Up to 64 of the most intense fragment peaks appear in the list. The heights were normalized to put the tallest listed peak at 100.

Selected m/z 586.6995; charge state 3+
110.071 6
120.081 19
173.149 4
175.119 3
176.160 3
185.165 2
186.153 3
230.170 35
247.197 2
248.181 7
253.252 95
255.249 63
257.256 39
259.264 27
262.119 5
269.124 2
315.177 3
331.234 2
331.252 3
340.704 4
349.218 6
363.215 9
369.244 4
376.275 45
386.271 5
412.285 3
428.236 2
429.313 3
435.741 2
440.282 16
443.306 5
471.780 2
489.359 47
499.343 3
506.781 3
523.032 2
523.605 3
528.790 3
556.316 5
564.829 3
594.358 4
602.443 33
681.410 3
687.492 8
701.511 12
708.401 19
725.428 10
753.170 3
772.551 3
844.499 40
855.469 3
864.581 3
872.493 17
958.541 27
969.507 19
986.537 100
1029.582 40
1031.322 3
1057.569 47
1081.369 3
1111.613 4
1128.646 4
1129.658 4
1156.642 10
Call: (+229.16)-RAPGNFNAVILK(+229.16)
Match probability: 99%
Modifications: a TMT 6/10/11-plex tag on the N-terminus and a TMT 6/10/11-plex tag on K12
Chemical formula: C75[13C]8H138N20[15N]2O19
Theoretical neutral mass: 1757.0718 Da
Precursor mass error: +2.8 ppm
Observed mass: 1757.077 Da
Labelled peaks:
986.537 b7
489.359 y2
1057.569 b8
376.275 y1
844.499 a6
1029.582 a8
230.170 intact tag
602.443 y3
958.541 a7
708.401 b5-NH3
969.507 b7-NH3
120.081 immonium F
872.493 b6
440.282 b2-NH3
701.511 y4
1156.642 b9
725.428 b5
363.215 b5++
262.119 NF internal
386.271 b1
1129.658 a9 M+1
1128.646 a9
594.358 b4-NH3
855.469 b6-NH3
772.551 y5
429.313 a2
428.236 b6-NH3++
269.124 PGN internal

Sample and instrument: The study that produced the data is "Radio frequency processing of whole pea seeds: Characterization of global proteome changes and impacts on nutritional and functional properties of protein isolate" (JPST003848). Sample source (organism): Lathyrus oleraceus subsp. oleraceus. Conditions of this sample: material: seed protein isolate. Digestion enzyme: trypsin. The instrument used was Q Exactive.